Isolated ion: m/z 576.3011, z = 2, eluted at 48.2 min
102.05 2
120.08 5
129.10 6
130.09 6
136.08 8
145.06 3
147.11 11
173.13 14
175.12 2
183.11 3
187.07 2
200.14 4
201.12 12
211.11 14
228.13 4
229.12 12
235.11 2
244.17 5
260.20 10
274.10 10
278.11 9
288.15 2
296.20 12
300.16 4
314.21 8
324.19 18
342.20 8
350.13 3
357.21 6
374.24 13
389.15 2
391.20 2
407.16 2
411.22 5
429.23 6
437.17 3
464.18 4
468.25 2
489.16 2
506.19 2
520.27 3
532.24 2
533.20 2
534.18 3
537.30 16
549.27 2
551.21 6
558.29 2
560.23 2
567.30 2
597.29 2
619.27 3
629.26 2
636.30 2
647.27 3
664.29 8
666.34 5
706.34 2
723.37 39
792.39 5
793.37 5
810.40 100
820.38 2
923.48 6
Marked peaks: 147.11 y1, 260.20 y2, 374.24 y3, 537.30 y4, 666.34 y5, 723.37 y6, 810.40 y7, 923.48 y8, 229.12 b2, 342.20 b3, 429.23 b4, 129.10 y1-H2O, 130.09 y1-NH3, 357.21 y3-NH3, 520.27 y4-NH3, 706.34 y6-NH3, 792.39 y7-H2O, 793.37 y7-NH3, 211.11 b2-H2O, 324.19 b3-H2O, 411.22 b4-H2O, 468.25 b5-H2O, 597.29 b6-H2O, 201.12 a2, 314.21 a3, 567.30 p-H2O++, 145.06 internal SG, 187.07 internal GE, 200.14 internal NL-CO, 228.13 internal NL, 274.10 internal SGE, 278.11 internal YN, 288.15 internal SIS, 350.13 internal GEY, 389.15 internal EYN-H2O, 391.20 internal YNL, 407.16 internal EYN, 437.17 internal SGEY, 464.18 internal GEYN, 102.05 immonium E, 136.08 immonium Y
First choice: (fo)-LSISGEYNLK
P(correct): 70%
Close rivals: LS(fo)ISGEYNLK [20%]
Localization is not certain.
Measured neutral mass: 1150.588 Da

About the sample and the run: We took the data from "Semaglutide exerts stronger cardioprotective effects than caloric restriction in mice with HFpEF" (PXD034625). The specimen is from Mus musculus. Experimental condition: material: blood plasma. Proteins were digested with trypsin. The fragmentation method was HCD.